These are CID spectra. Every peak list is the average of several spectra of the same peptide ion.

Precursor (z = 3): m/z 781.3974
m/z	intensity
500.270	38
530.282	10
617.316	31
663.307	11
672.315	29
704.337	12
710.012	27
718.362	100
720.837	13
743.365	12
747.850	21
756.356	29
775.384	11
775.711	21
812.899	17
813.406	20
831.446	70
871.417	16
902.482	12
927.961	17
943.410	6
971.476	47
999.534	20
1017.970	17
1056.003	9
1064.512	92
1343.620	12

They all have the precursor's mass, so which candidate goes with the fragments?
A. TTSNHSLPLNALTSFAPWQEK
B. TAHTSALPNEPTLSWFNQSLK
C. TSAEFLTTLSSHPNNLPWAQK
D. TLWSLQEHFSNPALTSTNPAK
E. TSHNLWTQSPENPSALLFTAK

D
How many b and y ions match? 0 for A, 0 for B, 0 for C, 16 for D and 0 for E.

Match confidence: 99%
Fragment ions:
- y10(2+), 500.270
- y5, 530.282
- y6, 617.316
- b11-H2O(2+), 663.307
- b11(2+), 672.315
- y19(3+), 710.012
- y7, 718.362
- b12(2+), 720.837
- b13-NH3(2+), 747.850
- b13(2+), 756.356
- prec-H2O(3+), 775.384
- prec-NH3(3+), 775.711
- b14(2+), 812.899
- b14(2+)+i, 813.406
- y8, 831.446
- y16(2+), 871.417
- y9, 902.482
- y17(2+), 927.961
- y18(2+), 971.476
- y10, 999.534
- y19-NH3(2+), 1056.003
- y19(2+), 1064.512
- b11, 1343.620